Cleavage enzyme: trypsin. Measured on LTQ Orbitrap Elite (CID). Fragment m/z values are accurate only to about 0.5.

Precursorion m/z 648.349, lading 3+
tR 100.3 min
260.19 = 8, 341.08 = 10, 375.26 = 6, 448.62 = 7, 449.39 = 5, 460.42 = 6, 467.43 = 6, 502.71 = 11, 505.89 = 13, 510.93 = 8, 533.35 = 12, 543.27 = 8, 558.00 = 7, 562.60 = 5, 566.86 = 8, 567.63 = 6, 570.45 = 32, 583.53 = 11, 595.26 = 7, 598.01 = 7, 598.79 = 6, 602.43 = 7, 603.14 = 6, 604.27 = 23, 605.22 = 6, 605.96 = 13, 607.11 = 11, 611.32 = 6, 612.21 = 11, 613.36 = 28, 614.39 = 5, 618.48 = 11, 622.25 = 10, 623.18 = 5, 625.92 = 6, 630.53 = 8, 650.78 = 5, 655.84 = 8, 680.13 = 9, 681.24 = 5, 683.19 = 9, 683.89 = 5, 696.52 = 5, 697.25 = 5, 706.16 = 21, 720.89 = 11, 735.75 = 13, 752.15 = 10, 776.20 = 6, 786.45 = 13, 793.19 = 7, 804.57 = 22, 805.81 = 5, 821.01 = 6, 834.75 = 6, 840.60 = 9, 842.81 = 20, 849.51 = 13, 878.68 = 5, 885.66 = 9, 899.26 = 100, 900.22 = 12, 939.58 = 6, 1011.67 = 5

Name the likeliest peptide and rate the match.
DLVHEFVVAEGLTC(cam)LIK
Match confidence: high, 99%
Not ruled out: none

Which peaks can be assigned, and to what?
260.19 = y2 | 533.35 = y4 | 804.57 = y7 | 467.43 = y8^2+ | 502.71 = y9^2+ | 840.60 = b7 | 939.58 = b8 | 505.89 = b9^2+ | 570.45 = b10^2+ | 706.16 = b13^2+ | 842.81 = b15^2+ | 899.26 = b16^2+

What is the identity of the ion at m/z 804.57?
What appears at m/z 804.57 is y7, namely the last 7 residues (GLTCLIK), charge 1+.

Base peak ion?
mz=899.26; ion=b16^2+; description=the first 16 residues (DLVHEFVVAEGLTCLI), charge 2+

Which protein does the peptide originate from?
FH1/FH2 domain-containing protein 3 (FHOD3, Q2V2M9), residues 139 to 155.